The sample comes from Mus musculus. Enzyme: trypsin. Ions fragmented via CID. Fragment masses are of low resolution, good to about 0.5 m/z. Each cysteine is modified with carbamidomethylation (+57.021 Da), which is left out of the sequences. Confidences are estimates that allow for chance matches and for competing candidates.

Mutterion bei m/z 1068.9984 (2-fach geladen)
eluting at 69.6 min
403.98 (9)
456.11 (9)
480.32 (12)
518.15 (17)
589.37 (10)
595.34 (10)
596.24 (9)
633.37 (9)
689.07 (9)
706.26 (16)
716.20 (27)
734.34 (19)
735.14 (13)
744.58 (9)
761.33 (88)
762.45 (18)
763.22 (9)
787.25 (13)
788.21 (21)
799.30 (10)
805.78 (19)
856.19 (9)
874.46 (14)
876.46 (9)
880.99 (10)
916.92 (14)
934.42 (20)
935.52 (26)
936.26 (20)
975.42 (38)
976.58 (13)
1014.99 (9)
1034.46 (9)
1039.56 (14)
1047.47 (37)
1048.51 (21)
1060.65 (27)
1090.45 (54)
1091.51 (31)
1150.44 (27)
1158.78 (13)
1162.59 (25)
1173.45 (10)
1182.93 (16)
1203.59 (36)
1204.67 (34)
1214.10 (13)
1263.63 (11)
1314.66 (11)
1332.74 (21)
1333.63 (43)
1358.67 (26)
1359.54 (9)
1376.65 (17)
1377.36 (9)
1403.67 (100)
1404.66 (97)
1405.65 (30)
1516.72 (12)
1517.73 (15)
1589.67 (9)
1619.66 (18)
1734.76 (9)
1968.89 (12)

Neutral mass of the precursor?
2135.982 Da, i.e. (m/z − 1.00728) × 2.

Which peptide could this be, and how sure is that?
TAFDDAIAELDTLNEDSYK[Label:13C(6)] (confidence 99%)

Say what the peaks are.
518.15 -> y4, 761.33 -> y6, 874.46 -> y7, 975.42 -> y8, 1090.45 -> y9, 1203.59 -> y10, 1332.74 -> y11, 1403.67 -> y12, 1516.72 -> y13, 734.34 -> b7, 934.42 -> b9, 1047.47 -> b10, 1162.59 -> b11, 1263.63 -> b12, 1376.65 -> b13, 1619.66 -> b15, 1734.76 -> b16, 1314.66 -> y11-H2O, 1358.67 -> b13-H2O, 706.26 -> a7, 762.45 -> y6 isotope, 976.58 -> y8 isotope, 1048.51 -> b10 isotope, 1091.51 -> y9 isotope, 1204.67 -> y10 isotope, 1359.54 -> b13-H2O isotope, 1404.66 -> y12 isotope